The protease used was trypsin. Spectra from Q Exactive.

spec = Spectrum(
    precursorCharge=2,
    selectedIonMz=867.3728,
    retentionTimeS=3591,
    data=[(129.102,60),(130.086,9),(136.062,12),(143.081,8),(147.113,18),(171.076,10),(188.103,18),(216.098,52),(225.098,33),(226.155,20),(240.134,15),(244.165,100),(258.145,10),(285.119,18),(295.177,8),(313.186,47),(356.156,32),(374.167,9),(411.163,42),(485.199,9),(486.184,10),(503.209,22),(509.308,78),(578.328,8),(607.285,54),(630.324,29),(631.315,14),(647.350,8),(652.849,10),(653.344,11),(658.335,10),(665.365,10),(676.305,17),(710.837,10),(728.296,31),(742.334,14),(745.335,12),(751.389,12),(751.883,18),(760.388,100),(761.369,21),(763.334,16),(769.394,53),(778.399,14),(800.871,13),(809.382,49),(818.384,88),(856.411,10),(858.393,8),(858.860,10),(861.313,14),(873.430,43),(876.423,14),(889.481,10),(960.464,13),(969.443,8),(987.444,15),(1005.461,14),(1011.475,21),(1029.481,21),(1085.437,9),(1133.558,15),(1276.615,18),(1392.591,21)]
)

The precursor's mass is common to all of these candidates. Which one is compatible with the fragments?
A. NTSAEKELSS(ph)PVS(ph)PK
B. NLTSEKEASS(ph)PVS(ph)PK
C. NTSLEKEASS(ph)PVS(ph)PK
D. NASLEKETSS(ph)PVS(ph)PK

Option: A; peptide: NTSAEKELSS(ph)PVS(ph)PK.

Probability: 99%
Peak assignments:
ion	m/z
y1-H2O	129.10
y1-NH3	130.09
y1	147.11
a2	188.10
b2	216.10
y2-H2O	226.16
EK-H2O internal	240.13
y2	244.17
EK internal	258.15
b3-H2O	285.12
y3-H3PO4	313.19
b4-H2O	356.16
b4	374.17
y3	411.16
b5-H2O	485.20
b5-NH3	486.18
b5	503.21
y5-H3PO4	509.31
y5	607.29
y6-H3PO4	676.31
y13-H3PO4++	710.84
b7-H2O	742.33
b14-H3PO4++	745.34
y14-H3PO4++	761.37
y7-H3PO4	763.33
p-H3PO4++	818.38
b8-NH3	856.41
p-NH3++	858.86
y7	861.31
b8	873.43
y8-H3PO4	876.42
b9	960.46
y9-H3PO4	1005.46
b10-H3PO4	1029.48
y9-H2O	1085.44
y10-H3PO4	1133.56
b13-H3PO4	1392.59